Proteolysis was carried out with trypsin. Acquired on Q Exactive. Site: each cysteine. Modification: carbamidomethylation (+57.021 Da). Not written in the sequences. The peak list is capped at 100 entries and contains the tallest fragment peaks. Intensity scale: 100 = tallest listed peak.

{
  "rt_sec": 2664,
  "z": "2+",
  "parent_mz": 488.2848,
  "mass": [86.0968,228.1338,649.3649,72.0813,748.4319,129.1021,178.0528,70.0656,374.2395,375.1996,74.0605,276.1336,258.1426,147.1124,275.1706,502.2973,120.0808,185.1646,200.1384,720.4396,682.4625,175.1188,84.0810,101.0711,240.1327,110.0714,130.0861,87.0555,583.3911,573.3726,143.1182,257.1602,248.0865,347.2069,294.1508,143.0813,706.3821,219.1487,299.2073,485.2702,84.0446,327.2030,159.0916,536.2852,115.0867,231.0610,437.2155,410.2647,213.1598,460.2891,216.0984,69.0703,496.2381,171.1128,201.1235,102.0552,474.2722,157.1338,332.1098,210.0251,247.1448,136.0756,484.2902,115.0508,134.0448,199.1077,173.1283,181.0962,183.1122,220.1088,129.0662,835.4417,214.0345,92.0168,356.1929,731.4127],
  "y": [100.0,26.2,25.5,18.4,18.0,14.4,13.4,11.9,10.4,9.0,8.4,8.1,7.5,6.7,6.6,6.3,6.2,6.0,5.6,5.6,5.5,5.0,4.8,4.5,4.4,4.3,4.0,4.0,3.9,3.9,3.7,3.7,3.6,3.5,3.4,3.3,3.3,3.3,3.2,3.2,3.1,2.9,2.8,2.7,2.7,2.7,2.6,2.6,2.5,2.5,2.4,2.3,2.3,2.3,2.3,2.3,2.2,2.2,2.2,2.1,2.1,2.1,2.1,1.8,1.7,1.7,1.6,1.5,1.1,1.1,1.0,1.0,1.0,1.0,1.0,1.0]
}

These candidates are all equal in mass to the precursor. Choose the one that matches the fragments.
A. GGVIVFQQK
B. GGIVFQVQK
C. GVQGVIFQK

Option: B; peptide: GGIVFQVQK. b and y ions matched: 5 for A, 10 for B and 2 for C.

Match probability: 99%
Fragment ions:
- Imm-V, 72.0813
- Imm-Q-17, 84.0446
- Imm-K-17, 84.0810
- Imm-L/I, 86.0968
- a2, 87.0555
- Imm-Q, 101.0711
- b2, 115.0508
- Imm-F, 120.0808
- y1-18, 129.1021
- y1-17, 130.0861
- internal GI-28, 143.1182
- y1, 147.1124
- internal GI, 171.1128
- internal IV-28, 185.1646
- a3, 200.1384
- internal IV, 213.1598
- internal VF-28, 219.1487
- b3, 228.1338
- internal VF, 247.1448
- y2-18, 257.1602
- y2-17, 258.1426
- y2, 275.1706
- internal FQ, 276.1336
- a4, 299.2073
- b4, 327.2030
- internal QVQ, 356.1929
- y3, 374.2395
- internal VFQ, 375.1996
- b5, 474.2722
- y4-18, 484.2902
- y4-17, 485.2702
- y4, 502.2973
- y5, 649.3649
- y6-17, 731.4127
- y6, 748.4319